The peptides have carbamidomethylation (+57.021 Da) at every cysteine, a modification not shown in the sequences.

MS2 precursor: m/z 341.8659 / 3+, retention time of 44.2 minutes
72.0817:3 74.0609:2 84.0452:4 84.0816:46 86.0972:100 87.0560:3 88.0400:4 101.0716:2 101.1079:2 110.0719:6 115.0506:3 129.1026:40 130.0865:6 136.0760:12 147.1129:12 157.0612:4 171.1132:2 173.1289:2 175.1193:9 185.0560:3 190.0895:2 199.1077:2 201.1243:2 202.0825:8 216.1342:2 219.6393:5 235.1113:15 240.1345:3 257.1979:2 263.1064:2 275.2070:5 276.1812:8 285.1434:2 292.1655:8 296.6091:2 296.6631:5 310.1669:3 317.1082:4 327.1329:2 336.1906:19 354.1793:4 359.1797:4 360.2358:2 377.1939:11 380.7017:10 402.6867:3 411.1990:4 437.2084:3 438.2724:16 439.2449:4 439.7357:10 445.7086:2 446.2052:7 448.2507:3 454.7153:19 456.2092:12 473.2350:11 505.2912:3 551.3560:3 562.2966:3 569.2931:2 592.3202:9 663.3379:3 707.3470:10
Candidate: KQTDIYKK
Estimated confidence: 99%
Not ruled out: none
Mass error: -0.2 ppm
Matched intensity: 65%
Cleavages seen: 5 of 7
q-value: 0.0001
From protein: Enhancer of mRNA-decapping protein 3 (EDC3, P39998)
Position in protein: 388-395
Taxon: Saccharomyces cerevisiae
Observed mass: 1022.576 Da
Stretches of unproven order: Q2-D4
Fragment annotation:
72.0817 3 ?
74.0609 2 y1^2
84.0452 4 Q-NH3 immonium
84.0816 46 K-NH3 immonium
86.0972 100 L/I immonium
87.0560 3 ?
88.0400 4 D immonium
101.0716 2 Q immonium
101.1079 2 a1
110.0719 6 ?
115.0506 3 ?
129.1026 40 y1-H2O
130.0865 6 y1-NH3
136.0760 12 Y immonium
147.1129 12 y1
157.0612 4 ?
171.1132 2 ?
173.1289 2 ?
175.1193 9 ?
185.0560 3 ?
190.0895 2 ?
199.1077 2 ?
201.1243 2 ?
202.0825 8 ?
216.1342 2 ?
219.6393 5 y3^2
235.1113 15 ?
240.1345 3 b2-NH3
257.1979 2 y2-H2O
263.1064 2 ?
275.2070 5 y2
276.1812 8 y4^2
285.1434 2 ?
292.1655 8 int YK
296.6091 2 ?
296.6631 5 ?
310.1669 3 ?
317.1082 4 ?
327.1329 2 ?
336.1906 19 p-NH3^3
354.1793 4 ?
359.1797 4 ?
360.2358 2 ?
377.1939 11 ?
380.7017 10 ?
402.6867 3 ?
411.1990 4 ?
437.2084 3 ?
438.2724 16 y3
439.2449 4 b7^2
439.7357 10 y7-NH3^2
445.7086 2 ?
446.2052 7 ?
448.2507 3 y7^2
454.7153 19 ?
456.2092 12 b4-NH3
473.2350 11 b4
505.2912 3 ?
551.3560 3 y4
562.2966 3 ?
569.2931 2 b5-NH3
592.3202 9 ?
663.3379 3 ?
707.3470 10 ?

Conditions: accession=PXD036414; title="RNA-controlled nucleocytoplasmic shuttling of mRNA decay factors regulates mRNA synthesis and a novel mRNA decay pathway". Sample source (organism): Saccharomyces cerevisiae. Proteins were subjected to digestion with trypsin. Fragmentation was carried out by HCD, with Q Exactive as the instrument.